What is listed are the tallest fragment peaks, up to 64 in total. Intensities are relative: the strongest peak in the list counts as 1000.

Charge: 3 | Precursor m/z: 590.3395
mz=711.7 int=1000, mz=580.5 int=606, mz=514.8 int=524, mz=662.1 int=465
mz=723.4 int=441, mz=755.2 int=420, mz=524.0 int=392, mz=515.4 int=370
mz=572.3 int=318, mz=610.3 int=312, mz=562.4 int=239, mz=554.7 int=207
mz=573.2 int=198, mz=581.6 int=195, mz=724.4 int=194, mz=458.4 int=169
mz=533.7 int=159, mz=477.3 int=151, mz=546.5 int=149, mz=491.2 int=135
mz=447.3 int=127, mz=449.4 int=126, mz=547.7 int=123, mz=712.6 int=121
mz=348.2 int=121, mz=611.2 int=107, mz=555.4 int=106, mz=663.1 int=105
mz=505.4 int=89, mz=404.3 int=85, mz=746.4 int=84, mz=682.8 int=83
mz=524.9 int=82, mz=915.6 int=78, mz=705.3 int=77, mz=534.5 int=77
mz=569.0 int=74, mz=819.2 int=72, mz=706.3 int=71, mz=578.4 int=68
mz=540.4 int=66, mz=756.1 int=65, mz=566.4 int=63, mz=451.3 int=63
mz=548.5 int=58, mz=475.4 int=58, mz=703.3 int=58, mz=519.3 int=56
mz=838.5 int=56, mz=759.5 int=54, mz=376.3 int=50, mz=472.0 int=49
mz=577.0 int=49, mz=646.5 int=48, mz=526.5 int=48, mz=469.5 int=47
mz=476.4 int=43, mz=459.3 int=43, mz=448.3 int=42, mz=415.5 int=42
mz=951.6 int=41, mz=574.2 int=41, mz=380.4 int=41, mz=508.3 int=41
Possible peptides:
1. (tmtpro)-IDLLSSLIYVSQN, high, 99%
Modifications: a TMTpro tag on the N-terminus; Molecular formula: C74[13C]7H134N16[15N]2O25; Monoisotopic mass: 1767.9943 Da; Mass error: +1.3 ppm; Matched intensity: 53%; Backbone bonds with an ion: 7 of 12; Protein: Receptor-interacting serine/threonine-protein kinase 1 (RIPK1, Q13546); Position in protein: 659-671; Measured neutral mass: 1767.997 Da; Stretches of unproven order: I1-L3, S5-L7, Q12-N13
Fragment assignments: 711.7 b10++, 580.5 b8++, 514.8 b7-H2O++, 662.1 b9++, 723.4 y6+, 755.2 b11++, 524.0 b7++, 610.3 y5+, 724.4 y6+ 13C, 458.4 b6-H2O++, 447.3 y4+, 348.2 y3+, 611.2 y5+ 13C, 505.4 a2+, 915.6 b6-H2O+, 759.5 b4+, 646.5 b3+, 448.3 y4+ 13C

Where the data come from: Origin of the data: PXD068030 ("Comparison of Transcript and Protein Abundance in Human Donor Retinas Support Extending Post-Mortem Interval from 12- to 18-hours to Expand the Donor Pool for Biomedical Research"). organism=Homo sapiens. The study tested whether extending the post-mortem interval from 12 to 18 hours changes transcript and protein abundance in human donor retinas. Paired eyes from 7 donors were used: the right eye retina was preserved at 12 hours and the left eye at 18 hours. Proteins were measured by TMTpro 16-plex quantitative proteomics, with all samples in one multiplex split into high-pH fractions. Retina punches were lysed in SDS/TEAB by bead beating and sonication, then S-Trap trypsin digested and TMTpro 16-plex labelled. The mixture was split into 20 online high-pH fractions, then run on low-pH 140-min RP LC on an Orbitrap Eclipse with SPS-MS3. The sample: material: retina (macular punch inferior to fovea); mixed in multiplex: post-mortem interval 12 h and 18 h, 7 donors; fraction: high pH fraction 40% acetonitrile. Proteins were digested with trypsin. The peptide ions were fragmented by CID; the mass spectrometer was Orbitrap Eclipse. The fragment scans are low resolution (about ±0.5 m/z).